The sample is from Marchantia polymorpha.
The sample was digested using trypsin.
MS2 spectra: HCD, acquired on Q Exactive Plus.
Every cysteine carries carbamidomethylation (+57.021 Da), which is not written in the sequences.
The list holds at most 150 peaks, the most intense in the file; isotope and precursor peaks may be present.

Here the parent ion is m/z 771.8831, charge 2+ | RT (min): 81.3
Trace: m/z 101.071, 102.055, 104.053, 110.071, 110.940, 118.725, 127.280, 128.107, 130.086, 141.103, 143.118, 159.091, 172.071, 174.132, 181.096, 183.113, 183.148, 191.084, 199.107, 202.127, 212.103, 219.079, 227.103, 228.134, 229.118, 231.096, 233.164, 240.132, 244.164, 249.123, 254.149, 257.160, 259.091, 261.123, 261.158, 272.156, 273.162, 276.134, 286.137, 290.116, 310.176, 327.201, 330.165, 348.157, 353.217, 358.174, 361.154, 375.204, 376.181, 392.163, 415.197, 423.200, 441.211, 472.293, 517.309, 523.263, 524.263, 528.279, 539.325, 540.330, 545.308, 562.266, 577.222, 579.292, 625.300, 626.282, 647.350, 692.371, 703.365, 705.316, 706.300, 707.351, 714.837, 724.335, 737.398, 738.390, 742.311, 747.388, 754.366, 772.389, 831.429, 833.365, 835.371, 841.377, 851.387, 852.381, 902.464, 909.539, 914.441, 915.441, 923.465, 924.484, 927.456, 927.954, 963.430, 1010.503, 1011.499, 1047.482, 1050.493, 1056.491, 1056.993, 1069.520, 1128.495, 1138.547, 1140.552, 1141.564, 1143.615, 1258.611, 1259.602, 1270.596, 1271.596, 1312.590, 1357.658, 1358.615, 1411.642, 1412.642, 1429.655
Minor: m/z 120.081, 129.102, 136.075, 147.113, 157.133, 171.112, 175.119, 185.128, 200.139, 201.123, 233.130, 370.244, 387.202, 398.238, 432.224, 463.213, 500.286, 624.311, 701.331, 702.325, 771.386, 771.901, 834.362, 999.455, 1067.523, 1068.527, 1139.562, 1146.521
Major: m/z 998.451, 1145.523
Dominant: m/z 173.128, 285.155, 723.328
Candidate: IGNLFFQPYSNDK - 0.99
Formula: C72H103N17O21
Theoretical neutral mass: 1541.7514 Da
Intensity explained: 49%
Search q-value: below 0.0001
From protein: Cytochrome f (petA, P06246)
Species: Marchantia polymorpha
Observed mass: 1541.752 Da
Residues the ladder does not order: I1-G2, N11-D12
Ion assignments:
101.071 immonium Q
120.081 immonium F
129.102 y1-H2O
130.086 y1-NH3
136.075 immonium Y
143.118 a2
147.113 y1
171.112 b2
172.071 int. GN
200.139 int. NL-CO
228.134 int. NL
233.130 int. PY-CO
233.164 int. LF-CO
257.160 a3
261.123 int. PY
261.158 int. LF
276.134 int. FQ
285.155 b3
348.157 int. PYS
358.174 y3-H2O
370.244 a4
375.204 int. NLF
376.181 y3
398.238 b4
423.200 int. FFQ
432.224 int. GNLF
463.213 y4
517.309 a5
528.279 b5-NH3
545.308 b5
577.222 int. PYSND
626.282 y5
692.371 b6
705.316 y6-H2O
706.300 y6-NH3
723.328 y6
724.335 y6 iso1
834.362 y7-NH3
835.371 y7-NH3 iso1
851.387 y7
998.451 y8
999.455 y8 iso1
1128.495 y9-NH3
1145.523 y9
1146.521 y9 iso1
1258.611 y10
1412.642 y12-NH3